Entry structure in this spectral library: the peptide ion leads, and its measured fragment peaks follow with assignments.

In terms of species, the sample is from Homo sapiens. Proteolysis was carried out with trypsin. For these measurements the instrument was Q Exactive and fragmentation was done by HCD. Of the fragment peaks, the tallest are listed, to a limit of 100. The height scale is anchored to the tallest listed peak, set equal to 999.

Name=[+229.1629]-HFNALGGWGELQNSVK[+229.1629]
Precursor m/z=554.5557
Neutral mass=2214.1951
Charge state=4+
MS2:
120.081 | 137 immonium F
132.081 | 60
136.076 | 41
157.061 | 26
159.092 | 549 immonium W
159.113 | 34
170.045 | 48
170.060 | 22
173.150 | 23
175.119 | 44
176.160 | 23
181.061 | 22
184.072 | 31 NS-18 internal
187.071 | 88 GE internal
187.086 | 47
197.129 | 43
202.082 | 26 NS internal
216.113 | 46 GW-28 internal
225.098 | 32
225.124 | 25
226.082 | 49
227.082 | 24
230.170 | 339 intact tag
242.150 | 62 LQ internal
243.109 | 29 QN internal
244.108 | 102 GW internal
248.181 | 155
254.150 | 25
257.652 | 30 b_2(2+)
262.118 | 26 FN internal
292.163 | 53
295.104 | 20
300.676 | 91
301.130 | 62 GGW internal
312.130 | 24
314.172 | 20
314.674 | 568 b_3(2+)
327.681 | 38
331.254 | 24
336.195 | 53
339.234 | 54 a_1
349.691 | 23
350.192 | 527 b_4(2+)
356.124 | 41
358.151 | 56 GGWG internal
366.178 | 28
367.163 | 34
367.229 | 282 b_1
373.151 | 48 WGE internal
375.273 | 38
376.276 | 999 y_1
384.223 | 48
386.259 | 21
392.737 | 52
393.737 | 66 y_5-18(2+)
406.735 | 67 b_5(2+)
430.286 | 40
435.246 | 102 b_6(2+)
449.758 | 30
459.199 | 22
463.756 | 133 b_7(2+)
467.791 | 22
475.344 | 413 y_2
487.194 | 24
514.298 | 116 b_2
520.778 | 22
533.793 | 46
542.798 | 78
544.367 | 33 y_3-18
556.797 | 29 b_8(2+)
562.377 | 339 y_3
576.799 | 23 b_9-17(2+)
584.805 | 24
585.306 | 400 b_9(2+)
597.324 | 22
600.346 | 25 a_3
628.340 | 224 b_3
649.828 | 58 b_10(2+)
658.410 | 45 y_4-18
659.393 | 130 y_4-17
671.382 | 115 a_4
676.420 | 366 y_4
699.378 | 397 b_4
707.937 | 28
769.443 | 26
770.427 | 61
784.469 | 63 a_5
787.453 | 96 y_5-17
804.478 | 43 y_5
812.462 | 202 b_5
869.483 | 141 b_6
898.510 | 32 a_7
925.504 | 20
926.505 | 337 b_7
983.529 | 20
1040.547 | 117
1084.584 | 29 a_8
1112.581 | 21 b_8
1169.609 | 33 b_9
1298.650 | 41 b_10
Confidence: 99%

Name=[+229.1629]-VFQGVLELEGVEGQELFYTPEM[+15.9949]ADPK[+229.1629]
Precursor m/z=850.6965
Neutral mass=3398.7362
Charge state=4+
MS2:
120.081 | 69 immonium F
136.076 | 35 immonium Y
157.097 | 24 GV internal
169.061 | 34 EG-18 internal
186.088 | 60 QG internal
187.071 | 32 EG internal
197.129 | 22
213.087 | 13 DP internal
215.139 | 93 LE-28 internal
225.124 | 21 LE-18 internal
227.103 | 10 PE internal
229.118 | 23 VE internal
230.171 | 136 intact tag
233.165 | 13 LF-28 internal
240.134 | 23
241.082 | 26
243.134 | 168 LE internal
248.181 | 22
258.109 | 25 QE internal
261.160 | 13 LF internal
268.129 | 11 EGV-18 internal
283.144 | 28 FY-28 internal
286.140 | 31 EGV internal
297.120 | 59 EGQ-18 internal
298.104 | 23
300.155 | 44 LEG internal
301.243 | 12 a_1
311.139 | 23 FY internal
315.130 | 74 EGQ internal
327.167 | 28
329.239 | 60 b_1
331.197 | 32
335.135 | 10
354.166 | 27
366.734 | 22
376.276 | 108 y_1
380.731 | 86
381.140 | 22
390.202 | 11 ELF internal
397.172 | 12
399.749 | 26
409.135 | 21
426.163 | 28
437.274 | 98
463.308 | 21
472.325 | 37
473.329 | 999 y_2
476.309 | 46 b_2
484.766 | 128
489.359 | 20
496.204 | 90
501.795 | 75
526.286 | 11
535.294 | 43
558.339 | 11
571.329 | 36 y_3-17
588.357 | 11 y_3
592.350 | 34
597.252 | 32
604.365 | 71 b_3
616.821 | 27
659.394 | 22 y_4
661.388 | 255 b_4
690.360 | 13
701.442 | 10
725.403 | 12
732.461 | 86 a_5
760.315 | 13
760.456 | 451 b_5
786.483 | 11
798.488 | 18
845.543 | 19 a_6
873.542 | 166 b_6
907.395 | 16
968.527 | 132 y_7-64
974.586 | 31 a_7
1001.577 | 11
1002.584 | 321 b_7
1069.568 | 38 y_8-64
1094.466 | 12
1115.668 | 50 b_8
1232.630 | 37 y_9-64
1244.711 | 43 b_9
1253.634 | 28
1301.727 | 48 b_10
1379.711 | 12 y_10-64
1380.714 | 21 y_10-64+i
2842.078 | 51
Confidence: 90%

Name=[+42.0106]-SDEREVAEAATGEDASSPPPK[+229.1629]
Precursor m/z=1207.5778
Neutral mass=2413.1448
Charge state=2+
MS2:
124.460 | 30
124.815 | 30
138.055 | 65
153.722 | 34
164.032 | 34
206.003 | 43
230.170 | 116 intact tag
283.630 | 48
287.098 | 59
292.997 | 46
315.793 | 41
327.416 | 42
376.275 | 357 y_1
389.594 | 50
439.183 | 45
473.329 | 431 y_2
555.197 | 48
570.381 | 699 y_3
642.235 | 94 b_5-17
667.435 | 999 y_4
741.310 | 66 b_6-17
754.462 | 222 y_5
758.330 | 73 b_6
912.533 | 84 y_7
932.464 | 67
958.410 | 192 b_8
1085.546 | 456 y_19(2+)
1100.487 | 106 b_10
1199.076 | 79 prec-17(2+)
1258.548 | 111 b_12
1502.628 | 466 b_14
1602.339 | 67
1688.298 | 74
1719.727 | 272 a_17
1729.707 | 227 b_17-18
1747.720 | 231 b_17
2257.022 | 83
2259.991 | 97
Confidence: 99%

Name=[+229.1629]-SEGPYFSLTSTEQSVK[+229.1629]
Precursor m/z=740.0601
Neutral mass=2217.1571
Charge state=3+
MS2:
120.081 | 412 immonium F
136.076 | 54 immonium Y
159.092 | 72
161.092 | 37
171.076 | 123
173.128 | 83 SL-28 internal
175.119 | 67
176.160 | 41
188.160 | 21
197.128 | 17 LT-18 internal
199.072 | 16
200.140 | 19
201.123 | 47 SL internal
203.102 | 21 TE-28 internal
213.087 | 37 TE-18 internal
215.139 | 65 LT internal
216.098 | 20 QS internal
217.097 | 127 FS-18 internal
230.170 | 482 intact tag
231.097 | 43 TE internal
235.108 | 52 FS internal
240.097 | 49
248.180 | 104
254.113 | 46
272.124 | 40
282.109 | 20
284.160 | 83 SLT-18 internal
288.203 | 19
300.119 | 37
300.663 | 123
302.171 | 54 SLT internal
314.674 | 16
317.202 | 50 b_1
327.129 | 20
336.716 | 56 y_4-18(2+)
350.193 | 16
350.692 | 20
359.212 | 43
365.238 | 19
367.229 | 21
368.198 | 78
375.273 | 60
376.275 | 999 y_1
382.193 | 69
416.705 | 18
418.250 | 21 a_2
446.245 | 154 b_2
447.313 | 38
455.728 | 100
466.783 | 18
473.328 | 35
475.344 | 425 y_2
481.236 | 18
490.239 | 141
499.245 | 93
503.266 | 452 b_3
522.274 | 18
544.366 | 43 y_3-18
546.381 | 16
561.373 | 17
562.376 | 594 y_3
576.391 | 17
600.320 | 47 b_4
606.312 | 93
635.360 | 39
659.395 | 21
672.424 | 49 y_4-18
673.407 | 190 y_4-17
676.419 | 58
690.434 | 318 y_4
699.376 | 34
735.387 | 258 a_5
762.387 | 55
763.382 | 934 b_5
784.441 | 44
793.428 | 19
801.468 | 47 y_5-18
804.477 | 34
819.478 | 197 y_5
832.401 | 18
845.569 | 33
882.454 | 170 a_6
910.450 | 342 b_6
920.526 | 152 y_6
926.504 | 16
969.489 | 76 a_7
971.535 | 48
979.471 | 431 b_7-18
989.536 | 19
997.482 | 439 b_7
1007.557 | 131 y_7
1030.503 | 17
1082.570 | 51 a_8
1092.560 | 43 b_8-18
1108.604 | 78 y_8
1110.568 | 146 b_8
1167.595 | 20
1183.615 | 20 a_9
1211.613 | 82 b_9
1280.629 | 40 b_10-18
Confidence: 99%